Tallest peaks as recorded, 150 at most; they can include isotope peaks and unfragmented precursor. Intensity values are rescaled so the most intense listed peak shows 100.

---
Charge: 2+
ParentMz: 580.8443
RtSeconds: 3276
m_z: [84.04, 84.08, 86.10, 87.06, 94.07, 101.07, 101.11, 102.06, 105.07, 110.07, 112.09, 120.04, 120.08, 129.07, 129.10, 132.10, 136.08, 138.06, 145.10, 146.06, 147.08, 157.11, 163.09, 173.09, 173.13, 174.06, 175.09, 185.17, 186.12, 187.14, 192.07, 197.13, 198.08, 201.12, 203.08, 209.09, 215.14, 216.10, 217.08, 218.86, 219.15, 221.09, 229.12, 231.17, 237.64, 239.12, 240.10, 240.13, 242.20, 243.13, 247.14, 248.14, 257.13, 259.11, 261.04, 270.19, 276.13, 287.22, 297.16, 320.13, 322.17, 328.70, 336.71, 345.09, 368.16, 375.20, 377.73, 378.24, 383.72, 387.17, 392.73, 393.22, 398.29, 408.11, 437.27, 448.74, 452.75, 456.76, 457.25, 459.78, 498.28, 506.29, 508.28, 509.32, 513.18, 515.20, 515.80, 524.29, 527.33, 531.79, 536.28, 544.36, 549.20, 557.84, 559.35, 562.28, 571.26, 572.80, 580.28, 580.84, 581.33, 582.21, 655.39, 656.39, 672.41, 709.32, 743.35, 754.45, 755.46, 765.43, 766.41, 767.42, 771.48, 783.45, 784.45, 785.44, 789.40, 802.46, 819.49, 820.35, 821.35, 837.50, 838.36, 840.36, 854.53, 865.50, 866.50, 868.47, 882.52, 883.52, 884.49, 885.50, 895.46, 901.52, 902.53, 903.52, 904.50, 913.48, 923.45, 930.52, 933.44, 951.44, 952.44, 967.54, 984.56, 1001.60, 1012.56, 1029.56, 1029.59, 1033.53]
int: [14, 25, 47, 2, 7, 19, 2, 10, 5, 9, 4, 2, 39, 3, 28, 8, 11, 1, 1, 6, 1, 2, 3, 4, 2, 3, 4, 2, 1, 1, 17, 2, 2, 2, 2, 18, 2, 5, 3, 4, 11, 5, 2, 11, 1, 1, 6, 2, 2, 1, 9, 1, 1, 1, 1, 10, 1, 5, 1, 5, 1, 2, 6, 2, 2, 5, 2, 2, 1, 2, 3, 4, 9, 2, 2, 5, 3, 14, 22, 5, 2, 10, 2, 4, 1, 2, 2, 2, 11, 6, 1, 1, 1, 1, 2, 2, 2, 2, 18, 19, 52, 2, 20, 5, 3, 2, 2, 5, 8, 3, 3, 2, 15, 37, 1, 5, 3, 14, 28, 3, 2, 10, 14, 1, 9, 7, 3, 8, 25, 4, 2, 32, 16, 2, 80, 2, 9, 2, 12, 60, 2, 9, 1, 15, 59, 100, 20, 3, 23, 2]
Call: RLKEQQFVI (confident)
Modified residues: none | Elemental formula: C53H89N15O14 | Error: +2.3 ppm | Explained intensity: 39% | Bond coverage: 7 of 8 | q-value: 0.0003 | Organism: Homo sapiens
Labelled peaks: 132.10 is y1 +I, 231.17 is y2 +V, 378.24 is y3 +F, 506.29 is y4 +Q, 270.19 is b2 +RL, 398.29 is b3 +K, 527.33 is b4 +E, 655.39 is b5 +Q, 783.45 is b6 +Q, 930.52 is b7 +F, 1029.59 is b8 +V, 509.32 is b4-H2O, 383.72 is b6-NH3^2, 913.48 is b7-NH3, 456.76 is b7-H2O^2, 457.25 is b7-NH3^2, 1012.56 is b8-NH3, 242.20 is a2, 755.46 is a6, 902.53 is a7, 375.20 is internal-QFV, 84.04 is imm E-H2O, 84.08 is imm K-NH3, 86.10 is imm L/I, 101.07 is imm Q, 101.11 is imm K, 102.06 is imm E, 112.09 is imm R-NH3, 120.08 is imm F, 656.39 is b5 13C, 784.45 is b6 13C

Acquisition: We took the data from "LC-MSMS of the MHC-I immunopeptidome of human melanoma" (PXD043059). The sample analysed here came from Homo sapiens. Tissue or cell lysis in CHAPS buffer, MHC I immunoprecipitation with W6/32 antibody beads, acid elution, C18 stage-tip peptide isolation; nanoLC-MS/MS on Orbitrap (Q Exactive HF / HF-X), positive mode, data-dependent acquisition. Sample conditions: extract: MHC class I immunoprecipitated peptides. The samples were not digested with a protease.